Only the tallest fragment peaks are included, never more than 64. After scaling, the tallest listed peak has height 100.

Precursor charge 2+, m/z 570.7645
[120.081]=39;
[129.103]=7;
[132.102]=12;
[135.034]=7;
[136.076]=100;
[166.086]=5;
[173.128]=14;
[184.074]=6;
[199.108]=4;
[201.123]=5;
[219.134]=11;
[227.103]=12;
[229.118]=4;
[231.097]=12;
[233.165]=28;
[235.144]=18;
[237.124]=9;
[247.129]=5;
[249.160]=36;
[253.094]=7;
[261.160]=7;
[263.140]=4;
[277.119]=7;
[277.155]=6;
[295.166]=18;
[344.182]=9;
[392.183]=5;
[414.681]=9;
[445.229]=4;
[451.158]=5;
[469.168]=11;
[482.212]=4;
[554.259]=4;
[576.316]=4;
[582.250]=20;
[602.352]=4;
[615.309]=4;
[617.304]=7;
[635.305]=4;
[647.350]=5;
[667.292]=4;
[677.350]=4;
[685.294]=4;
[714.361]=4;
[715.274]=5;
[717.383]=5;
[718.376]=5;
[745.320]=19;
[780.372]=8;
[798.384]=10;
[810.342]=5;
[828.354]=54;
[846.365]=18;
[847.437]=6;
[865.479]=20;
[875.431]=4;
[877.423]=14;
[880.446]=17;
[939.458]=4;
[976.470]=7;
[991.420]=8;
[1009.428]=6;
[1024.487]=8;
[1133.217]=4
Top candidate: DHSEIYTYI (0.99)
Matched intensity: 41%
Cleavages seen: 6 of 8
Taxon: Homo sapiens
Measured neutral mass: 1139.514 Da
Residues the ladder does not order: D1-H2, S3-E4
Peak labels: 136.076: immonium Y | 828.354: b7-H2O+ | 582.250: b5+ | 745.320: b6+ | 846.365: b7+ | 295.166: y2+ | 132.102: y1+ | 469.168: b4+ | 414.681: b7-H2O++ | 991.420: b8-H2O+ | 253.094: b2+ | 1009.428: b8+ | 277.155: y2-H2O+ | 451.158: b4-H2O+ | 554.259: a5+

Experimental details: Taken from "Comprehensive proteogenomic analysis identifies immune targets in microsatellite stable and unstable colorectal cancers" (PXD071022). This sample is of Homo sapiens origin. Sample details: material: primary tumor tissue (colon); clinical group: colorectal adenocarcinoma; extract: HLA class I peptides (W6/32 immunoprecipitation). These peptides were analyzed without prior protease digestion. MS/MS acquired on Orbitrap Ascend.